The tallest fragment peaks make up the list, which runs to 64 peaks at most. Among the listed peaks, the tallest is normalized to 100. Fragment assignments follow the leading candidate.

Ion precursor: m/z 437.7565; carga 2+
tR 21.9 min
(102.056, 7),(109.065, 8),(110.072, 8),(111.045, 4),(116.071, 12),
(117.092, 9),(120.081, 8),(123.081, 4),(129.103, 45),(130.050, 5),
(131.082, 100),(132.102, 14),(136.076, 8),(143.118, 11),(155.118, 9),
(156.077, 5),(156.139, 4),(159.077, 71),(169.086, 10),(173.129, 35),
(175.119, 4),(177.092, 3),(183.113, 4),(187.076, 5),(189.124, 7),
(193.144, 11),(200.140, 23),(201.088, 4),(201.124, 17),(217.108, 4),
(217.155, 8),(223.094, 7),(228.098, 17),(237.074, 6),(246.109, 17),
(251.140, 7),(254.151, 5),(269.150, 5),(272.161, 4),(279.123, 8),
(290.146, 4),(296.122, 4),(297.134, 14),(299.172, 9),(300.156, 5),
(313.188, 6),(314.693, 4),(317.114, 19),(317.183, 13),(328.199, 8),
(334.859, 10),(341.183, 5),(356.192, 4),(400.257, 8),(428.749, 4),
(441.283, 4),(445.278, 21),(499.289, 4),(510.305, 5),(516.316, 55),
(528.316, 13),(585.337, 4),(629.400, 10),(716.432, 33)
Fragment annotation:
132.102,y1 +L
189.124,y2 +G
317.183,y3 +Q
445.278,y4 +K
516.316,y5 +A
629.400,y6 +L
716.432,y7 +S
159.077,b2 +SA
246.109,b3 +S
299.172,y3-H2O
300.156,y3-NH3
499.289,y5-NH3
228.098,b3-H2O
341.183,b4-H2O
131.082,a2
428.749,parent-H2O^2
173.129,internal SL-CO
183.113,internal SL-H2O
200.140,internal AK
201.124,internal SL
254.151,internal ASL-H2O
272.161,internal ASL
328.199,internal AKQ
400.257,internal SLAK
441.283,internal LAKQ
Peptide: SASLAKQGL (prob. 0.99)
PTMs: none
Molecular formula: C37H67N11O13
Calculated monoisotopic mass: 873.4920 Da
Error: +7.4 ppm
Bonds covered: 7 of 8
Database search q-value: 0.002
Protein match: Microtubule-associated protein tau (Mapt, P10637)
Taxon: Mus musculus
Stretches of unproven order: S1-A2

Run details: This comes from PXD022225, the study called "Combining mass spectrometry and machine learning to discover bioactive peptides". Taxon: Mus musculus. Experimental condition: material: brain; strain: C57BL/KS; genotype: Lepr db/+; health: lean control; time: age 15 weeks. No enzymatic digestion preceded the measurement of these peptides. Spectra were acquired by HCD fragmentation.